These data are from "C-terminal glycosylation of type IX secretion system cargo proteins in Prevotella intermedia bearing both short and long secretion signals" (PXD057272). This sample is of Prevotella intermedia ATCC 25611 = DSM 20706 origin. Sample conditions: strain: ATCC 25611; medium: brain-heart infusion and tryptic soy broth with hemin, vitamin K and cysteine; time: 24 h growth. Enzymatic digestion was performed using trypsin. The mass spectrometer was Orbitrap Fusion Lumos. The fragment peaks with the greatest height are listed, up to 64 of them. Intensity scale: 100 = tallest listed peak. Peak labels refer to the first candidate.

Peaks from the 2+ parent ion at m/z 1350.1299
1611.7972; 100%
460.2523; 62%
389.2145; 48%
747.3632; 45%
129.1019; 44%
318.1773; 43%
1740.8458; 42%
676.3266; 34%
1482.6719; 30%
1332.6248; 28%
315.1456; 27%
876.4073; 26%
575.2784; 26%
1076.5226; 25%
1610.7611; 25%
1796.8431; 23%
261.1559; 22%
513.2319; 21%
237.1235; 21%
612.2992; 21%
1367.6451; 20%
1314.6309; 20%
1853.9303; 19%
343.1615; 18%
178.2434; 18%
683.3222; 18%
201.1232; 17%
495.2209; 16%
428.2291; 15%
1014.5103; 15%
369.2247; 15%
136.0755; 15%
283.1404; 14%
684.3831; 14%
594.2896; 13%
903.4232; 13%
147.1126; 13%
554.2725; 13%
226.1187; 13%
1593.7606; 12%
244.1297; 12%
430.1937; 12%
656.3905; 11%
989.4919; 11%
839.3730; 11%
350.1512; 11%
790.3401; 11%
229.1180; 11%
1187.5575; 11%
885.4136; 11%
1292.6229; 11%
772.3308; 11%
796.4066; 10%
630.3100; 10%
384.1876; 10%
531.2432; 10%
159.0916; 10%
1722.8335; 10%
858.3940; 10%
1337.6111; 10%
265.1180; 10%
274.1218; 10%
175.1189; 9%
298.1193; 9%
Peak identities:
| m/z | ion |
|---|---|
| 129.1019 | y1-H2O |
| 136.0755 | imm(Y) |
| 147.1126 | y1 |
| 159.0916 | imm(W) |
| 201.1232 | a2 |
| 229.1180 | b2 |
| 244.1297 | y2-NH3 |
| 261.1559 | y2 |
| 274.1218 | int. C[Carbamidomethyl]L |
| 318.1773 | y3 |
| 343.1615 | b4 |
| 389.2145 | y4 |
| 430.1937 | b5 |
| 460.2523 | y5 |
| 513.2319 | b6-H2O |
| 531.2432 | b6 |
| 575.2784 | y6 |
| 612.2992 | b7-H2O |
| 630.3100 | b7 |
| 676.3266 | y7 |
| 747.3632 | y8 |
| 772.3308 | b8-H2O |
| 790.3401 | b8 |
| 858.3940 | y9-H2O |
| 876.4073 | y9 |
| 885.4136 | b9-H2O |
| 903.4232 | b9 |
| 989.4919 | y10 |
| 1076.5226 | y11 |
| 1187.5575 | y12-NH3 |
| 1292.6229 | y24^2 |
| 1332.6248 | b12 |
| 1367.6451 | y13 |
| 1482.6719 | y14 |
| 1610.7611 | y15 |
| 1796.8431 | y16 |
Best match: DLGGSTVC[Carbamidomethyl]LWKDYQSLEATDAAGNK
Confidence in the match: 99%
PTMs: carbamidomethylation on C8; Formula: C115H179N31O42S; Calculated monoisotopic mass: 2698.2545 Da; Error: -3.4 ppm; Explained intensity: 60%; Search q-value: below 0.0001; Order taken from the database: Y13-Q14
Another precursor seems to contribute: KQWQIYIEPSINWAFLGQHEGR [z=2] - y1 175.1189, y6 683.3222, b5 684.3831, y7 796.4066, y9 1014.5103, y11 1314.6309, y14 1611.7972, y15 1740.8458, y16 1853.9303